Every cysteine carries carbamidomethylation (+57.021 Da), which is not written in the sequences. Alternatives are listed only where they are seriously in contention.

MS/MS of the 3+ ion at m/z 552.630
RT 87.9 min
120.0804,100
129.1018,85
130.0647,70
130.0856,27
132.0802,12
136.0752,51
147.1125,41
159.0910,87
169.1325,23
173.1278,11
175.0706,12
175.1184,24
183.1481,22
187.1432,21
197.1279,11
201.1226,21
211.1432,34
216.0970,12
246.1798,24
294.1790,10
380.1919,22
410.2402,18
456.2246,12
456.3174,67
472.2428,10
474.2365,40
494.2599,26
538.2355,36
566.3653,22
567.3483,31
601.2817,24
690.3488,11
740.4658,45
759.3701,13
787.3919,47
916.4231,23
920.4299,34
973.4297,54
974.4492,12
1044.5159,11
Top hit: DSIREWEGVQPLVK
Reliability: 90%
Mods: none; Chemical formula: C74H118N20O23; Protein match: Armadillo repeat-containing protein 3 (MEDL_57363, A0A8S3UNT4); Location: 409-422; Organism: Mytilus edulis; Neutral mass: 1654.868 Da; Residues the ladder does not order: D1-R4, E5-E7, V9-Q10, P11-L12
Identified fragments:
129.10: y1-H2O
130.09: y1-NH3
147.11: y1
159.09: W immonium
175.07: a2
246.18: y2
456.32: y4
472.24: b4
567.35: y5-NH3
740.47: y7
916.42: b7
973.43: b8

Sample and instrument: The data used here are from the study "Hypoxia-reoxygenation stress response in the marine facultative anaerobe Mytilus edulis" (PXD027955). The origin of the sample is Mytilus edulis. Peptides were produced with trypsin as the protease. Data acquired on Q Exactive.